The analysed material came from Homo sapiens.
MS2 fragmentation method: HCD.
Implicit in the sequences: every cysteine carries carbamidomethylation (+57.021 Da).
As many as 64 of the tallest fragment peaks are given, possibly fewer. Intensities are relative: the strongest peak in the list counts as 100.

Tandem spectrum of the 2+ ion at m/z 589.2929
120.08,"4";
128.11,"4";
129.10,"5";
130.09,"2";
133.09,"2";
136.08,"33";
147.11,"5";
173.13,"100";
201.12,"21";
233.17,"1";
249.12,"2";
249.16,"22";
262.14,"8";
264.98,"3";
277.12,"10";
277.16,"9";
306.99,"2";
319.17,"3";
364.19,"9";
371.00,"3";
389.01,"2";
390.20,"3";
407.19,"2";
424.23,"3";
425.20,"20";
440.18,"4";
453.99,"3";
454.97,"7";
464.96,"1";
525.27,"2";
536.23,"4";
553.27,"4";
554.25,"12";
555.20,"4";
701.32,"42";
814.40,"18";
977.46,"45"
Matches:
* SIYIFEYDK: high
Modifications: none
Monoisotopic mass: 1176.5703 Da
Precursor error: +0.8 ppm
Matched intensity: 91%
Bond coverage: 7 of 8
Protein match: EEF1A lysine methyltransferase 1 (EEF1AKMT1, Q8WVE0)
Position in protein: 98-106
Taxon: Homo sapiens
Neutral mass: 1176.571 Da
Order not shown by the fragments: S1-I2
Marked peaks: imm F = 120.08, y1-H2O = 129.10, y1-NH3 = 130.09, imm Y = 136.08, y1 = 147.11, a2 = 173.13, b2 = 201.12, FE-CO internal = 249.12, IY-CO internal = 249.16, y2 = 262.14, FE internal = 277.12, IY internal = 277.16, b3 = 364.19, IFE internal = 390.20, y3-H2O = 407.19, YIF internal = 424.23, y3 = 425.20, FEY internal = 440.18, y4-H2O = 536.23, YIFE internal = 553.27, y4 = 554.25, y5 = 701.32, y6 = 814.40, y7 = 977.46